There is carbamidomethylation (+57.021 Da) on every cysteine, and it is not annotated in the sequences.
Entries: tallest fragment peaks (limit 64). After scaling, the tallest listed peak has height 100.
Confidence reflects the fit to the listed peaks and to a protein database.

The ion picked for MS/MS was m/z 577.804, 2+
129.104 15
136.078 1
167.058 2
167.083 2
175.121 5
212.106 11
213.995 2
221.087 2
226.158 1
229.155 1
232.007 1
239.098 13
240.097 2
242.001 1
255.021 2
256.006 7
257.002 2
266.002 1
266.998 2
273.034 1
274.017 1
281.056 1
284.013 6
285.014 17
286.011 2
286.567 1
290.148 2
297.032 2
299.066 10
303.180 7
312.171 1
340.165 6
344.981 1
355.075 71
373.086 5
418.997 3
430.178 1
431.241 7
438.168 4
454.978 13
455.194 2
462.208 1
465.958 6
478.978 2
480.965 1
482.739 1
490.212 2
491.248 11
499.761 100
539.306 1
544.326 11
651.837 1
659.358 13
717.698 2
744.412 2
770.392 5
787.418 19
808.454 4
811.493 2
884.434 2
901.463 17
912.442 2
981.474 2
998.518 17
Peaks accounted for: [(175.121, "y1 +R"), (303.180, "y2 +Q"), (431.241, "y3 +Q"), (544.326, "y4 +L"), (659.358, "y5 +D"), (787.418, "y6 +Q"), (901.463, "y7 +N"), (998.518, "y8 +P"), (499.761, "y8++"), (770.392, "y6-NH3"), (884.434, "y7-NH3"), (491.248, "y8-NH3++"), (129.104, "a2"), (226.158, "a3"), (212.106, "int PN"), (340.165, "int PNQ"), (455.194, "int PNQD")]
Assignment: GVPNQDLQQR (prob. 0.99)
Chemical formula: C47H79N17O17; Theoretical neutral mass: 1153.5840 Da; Bond coverage: 8 of 9; Source protein: Testis-specific protein 10-interacting protein (TSGA10IP, Q3SY00); Protein positions: 57-66; Organism: Homo sapiens; Measured neutral mass: 1153.593 Da; Residues whose order the peaks leave open: G1-V2

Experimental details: Biological source: Homo sapiens. Precursors were fragmented using HCD.